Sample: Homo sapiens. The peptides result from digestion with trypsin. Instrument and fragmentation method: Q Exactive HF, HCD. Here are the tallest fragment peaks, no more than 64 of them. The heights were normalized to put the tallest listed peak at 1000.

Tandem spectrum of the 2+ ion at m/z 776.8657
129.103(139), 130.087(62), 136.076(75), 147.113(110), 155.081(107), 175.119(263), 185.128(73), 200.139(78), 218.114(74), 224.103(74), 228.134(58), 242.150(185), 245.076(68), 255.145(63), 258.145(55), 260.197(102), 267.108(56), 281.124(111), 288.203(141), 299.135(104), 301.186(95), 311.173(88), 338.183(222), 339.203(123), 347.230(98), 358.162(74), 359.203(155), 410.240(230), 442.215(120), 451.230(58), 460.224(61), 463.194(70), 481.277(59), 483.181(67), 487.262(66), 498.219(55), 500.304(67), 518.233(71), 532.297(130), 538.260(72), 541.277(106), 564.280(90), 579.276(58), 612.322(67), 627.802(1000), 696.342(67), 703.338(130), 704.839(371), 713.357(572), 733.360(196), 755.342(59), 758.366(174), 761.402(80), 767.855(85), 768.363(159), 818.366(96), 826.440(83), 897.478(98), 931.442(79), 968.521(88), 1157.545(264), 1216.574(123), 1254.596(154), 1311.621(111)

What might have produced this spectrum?
1. SGPGPPELDSEQPSR, probability 99%

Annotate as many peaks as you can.
internal-GP at 155.081; y1 at 175.119; b3-H2O at 224.103; b4-H2O at 281.124; b4 at 299.135; internal-ELD at 358.162; y3 at 359.203; y4 at 487.262; y10²⁺ at 579.276; y11²⁺ at 627.802; y6 at 703.338; y13²⁺ at 704.839; precursor-H2O²⁺ at 767.855; y7 at 818.366; y8 at 931.442; y10 at 1157.545; y11 at 1254.596; y12 at 1311.621

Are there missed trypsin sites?
No missed cleavages.

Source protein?
Centrosomal protein of 170 kDa protein B (CEP170B, Q9Y4F5), residues 721 to 735.